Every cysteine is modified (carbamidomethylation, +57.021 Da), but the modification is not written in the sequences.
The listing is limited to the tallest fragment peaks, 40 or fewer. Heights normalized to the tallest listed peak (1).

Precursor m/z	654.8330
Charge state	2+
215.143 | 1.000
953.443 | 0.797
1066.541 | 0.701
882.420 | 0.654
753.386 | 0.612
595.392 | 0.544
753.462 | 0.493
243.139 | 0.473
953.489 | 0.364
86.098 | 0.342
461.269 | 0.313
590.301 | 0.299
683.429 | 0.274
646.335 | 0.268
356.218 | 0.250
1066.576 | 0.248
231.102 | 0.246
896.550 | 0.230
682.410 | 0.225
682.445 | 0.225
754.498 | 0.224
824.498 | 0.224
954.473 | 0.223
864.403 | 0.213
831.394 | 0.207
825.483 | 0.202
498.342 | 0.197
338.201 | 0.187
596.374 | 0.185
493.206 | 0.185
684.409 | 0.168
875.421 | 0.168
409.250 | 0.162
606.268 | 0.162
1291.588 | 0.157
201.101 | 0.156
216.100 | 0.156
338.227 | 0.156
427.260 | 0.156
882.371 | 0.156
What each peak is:
86.098: immonium L/I
215.143: a2
356.218: b3
409.250: b4-H2O
427.260: b4
461.269: y4
646.335: precursor-NH3^2+
753.386: y6
864.403: y7-H2O
882.420: y7
953.443: y8
1066.541: y9
Candidates, best first:
  EIIAEYESQVK - high
Molecular formula: C58H93N13O21 | Calculated monoisotopic mass: 1307.6609 Da | Precursor error: -7.2 ppm | Bonds covered: 5 of 10 | Species: Homo sapiens | Observed mass: 1307.651 Da | Residues the ladder does not order: E1-I2, Y6-E7, S8-K11

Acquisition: The origin of the sample is Homo sapiens. Protease for the digest: trypsin. Spectrometer: TripleTOF 5600.